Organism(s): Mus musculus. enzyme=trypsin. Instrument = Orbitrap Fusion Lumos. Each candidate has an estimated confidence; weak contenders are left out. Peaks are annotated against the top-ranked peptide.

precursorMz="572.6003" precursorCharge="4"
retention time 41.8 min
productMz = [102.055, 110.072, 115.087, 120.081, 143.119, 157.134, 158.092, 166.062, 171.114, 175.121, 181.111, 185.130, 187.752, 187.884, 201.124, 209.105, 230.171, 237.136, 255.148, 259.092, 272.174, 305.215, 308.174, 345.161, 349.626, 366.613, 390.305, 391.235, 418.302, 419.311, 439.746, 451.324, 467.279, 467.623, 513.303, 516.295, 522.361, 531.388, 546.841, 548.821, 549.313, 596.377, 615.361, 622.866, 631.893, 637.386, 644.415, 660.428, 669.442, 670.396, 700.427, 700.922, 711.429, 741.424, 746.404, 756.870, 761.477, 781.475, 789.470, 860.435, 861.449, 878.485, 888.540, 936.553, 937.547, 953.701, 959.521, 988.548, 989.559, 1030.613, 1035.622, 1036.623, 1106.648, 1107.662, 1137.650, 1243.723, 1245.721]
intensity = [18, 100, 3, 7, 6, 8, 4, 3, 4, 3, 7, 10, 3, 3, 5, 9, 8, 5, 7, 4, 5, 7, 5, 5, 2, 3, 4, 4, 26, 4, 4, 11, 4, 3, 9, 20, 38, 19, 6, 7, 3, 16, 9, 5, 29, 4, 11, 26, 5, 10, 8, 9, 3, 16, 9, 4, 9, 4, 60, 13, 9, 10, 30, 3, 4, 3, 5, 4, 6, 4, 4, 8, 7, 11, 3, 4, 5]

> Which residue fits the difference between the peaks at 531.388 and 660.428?
A gap of 129.040 fits glutamate (E), residue mass 129.043.

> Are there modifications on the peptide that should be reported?
Yes. Modification list: a TMTpro tag on the N-terminus and a TMTpro tag on K15.

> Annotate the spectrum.
110.072 H immonium | 789.470 b4 | 522.361 y2 | 888.540 b5 | 631.893 y9++ | 418.302 b1 | 660.428 b3 | 531.388 b2 | 102.055 E immonium | 596.377 y8++ | 451.324 y1 | 209.105 internal-HA | 761.477 a4 | 513.303 b6++ | 700.427 y10++ | 305.215 whole tag | 548.821 b7++ | 181.111 internal-HA-CO | 546.841 y7++ | 143.119 internal-AV-CO | 308.174 internal-VHA | 237.136 internal-VH | 201.124 internal-VT | 259.092 internal-EE | 390.305 a1 | 637.386 y3 | 171.114 internal-AV | 467.279 y10+++

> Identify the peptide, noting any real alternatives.
(tmtpro)-LIEEVHAVVTVRDAK(tmtpro) [secure]

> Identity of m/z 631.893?
Peak m/z 631.893 -> y9++: the last 9 residues (AVVTVRDAK), charge 2+.

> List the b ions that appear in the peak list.
b1, b2, b3, b4, b5, b6 and b7.

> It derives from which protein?
AP-2 complex subunit sigma (Ap2s1, P62743), residues 31 to 45.

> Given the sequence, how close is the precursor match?
By calculation the m/z is 572.5962, which means an error of +7.2 ppm.